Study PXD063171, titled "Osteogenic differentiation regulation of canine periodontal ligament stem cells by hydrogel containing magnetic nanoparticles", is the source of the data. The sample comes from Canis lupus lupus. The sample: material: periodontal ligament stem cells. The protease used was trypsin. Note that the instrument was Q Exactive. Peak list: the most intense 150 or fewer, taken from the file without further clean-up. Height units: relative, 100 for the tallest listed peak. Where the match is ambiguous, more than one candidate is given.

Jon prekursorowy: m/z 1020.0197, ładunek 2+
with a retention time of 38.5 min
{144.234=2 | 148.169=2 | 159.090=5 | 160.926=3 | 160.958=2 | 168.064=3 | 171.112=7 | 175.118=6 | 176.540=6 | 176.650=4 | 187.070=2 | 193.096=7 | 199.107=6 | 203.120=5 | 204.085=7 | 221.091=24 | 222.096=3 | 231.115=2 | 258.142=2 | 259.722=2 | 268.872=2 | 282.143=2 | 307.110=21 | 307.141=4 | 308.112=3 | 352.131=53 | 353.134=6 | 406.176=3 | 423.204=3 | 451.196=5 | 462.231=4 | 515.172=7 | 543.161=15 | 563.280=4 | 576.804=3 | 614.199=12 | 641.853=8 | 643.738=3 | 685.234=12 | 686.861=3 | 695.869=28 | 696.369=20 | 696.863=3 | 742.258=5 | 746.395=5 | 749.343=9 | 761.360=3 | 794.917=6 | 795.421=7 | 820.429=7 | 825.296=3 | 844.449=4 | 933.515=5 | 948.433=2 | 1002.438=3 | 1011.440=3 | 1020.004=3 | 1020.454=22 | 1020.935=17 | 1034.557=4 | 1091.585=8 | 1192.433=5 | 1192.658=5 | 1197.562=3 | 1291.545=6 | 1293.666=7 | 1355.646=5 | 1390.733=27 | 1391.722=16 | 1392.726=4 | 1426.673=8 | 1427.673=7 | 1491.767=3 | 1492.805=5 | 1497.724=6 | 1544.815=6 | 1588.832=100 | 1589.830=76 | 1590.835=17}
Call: GYMVPTPTTGTLTC(cam)TVALR
Confidence in the match: 99%
Mods: carbamidomethylation on C14 | Calculated mass: 2038.0227 Da | Precursor error: +1.0 ppm | Explained intensity: 61% | Bonds covered: 11 of 18 | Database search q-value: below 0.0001 | Protein: Endoglin (ENG, J9P7F0)
Fragment annotation: y15 = 1588.832; y15+i = 1589.830; b3 = 352.131; y13^2 = 695.869; y13 = 1390.733; b2 = 221.091; y13^2+i = 696.369; y15+2i = 1590.835; y10 = 1091.585; y15^2+i = 795.421; y12 = 1293.666; a2 = 193.096; internal VA = 171.112; y7 = 820.429; internal PT = 199.107; y15^2 = 794.917; y1 = 175.118; b3+i = 353.134; internal MV-CO = 203.120; b4 = 451.196; y8 = 933.515; y14^2 = 746.395; y9 = 1034.557; y16^2 = 844.449; y14 = 1491.767; y13-H2O^2 = 686.861; a4 = 423.204; b2+i = 222.096; b9 = 948.433; internal MV = 231.115